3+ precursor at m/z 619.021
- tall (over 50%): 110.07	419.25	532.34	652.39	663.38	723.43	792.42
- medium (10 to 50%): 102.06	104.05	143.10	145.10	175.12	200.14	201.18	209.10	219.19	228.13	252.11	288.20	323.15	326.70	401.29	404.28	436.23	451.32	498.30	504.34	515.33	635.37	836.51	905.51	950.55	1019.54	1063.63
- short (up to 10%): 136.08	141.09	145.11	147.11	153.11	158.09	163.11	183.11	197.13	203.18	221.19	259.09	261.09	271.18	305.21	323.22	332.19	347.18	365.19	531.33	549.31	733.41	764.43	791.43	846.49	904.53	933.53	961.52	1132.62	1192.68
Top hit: [iTRAQ8plex]-LSAFIQVEELFVR
ID confidence: 0.30
Lower-ranked matches: [iTRAQ8plex]-LSAFQVIEELFVR, probability 0.25; [iTRAQ8plex]-LSAFQIVEELFVR, probability 0.15
Two adjacent residues could be the other way round.
Precursor neutral mass: 1854.041 Da
Fragment matches (first sequence): 102.06 (imm(E)) | 158.09 (y1-NH3+) | 175.12 (y1+) | 305.21 (tag ion) | 332.19 (y5++) | 663.38 (y5+) | 723.43 (b4+) | 792.42 (y6+) | 836.51 (b5+) | 1019.54 (y8+) | 1063.63 (b7+) | 1132.62 (y9+) | 1192.68 (b8+)

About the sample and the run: The sample was sourced from Homo sapiens. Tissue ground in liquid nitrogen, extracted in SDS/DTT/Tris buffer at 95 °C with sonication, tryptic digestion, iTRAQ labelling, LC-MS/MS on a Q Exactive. Experimental condition: material: uterosacral ligament connective tissue. Protein cleavage by trypsin. The peptides were measured on Q Exactive.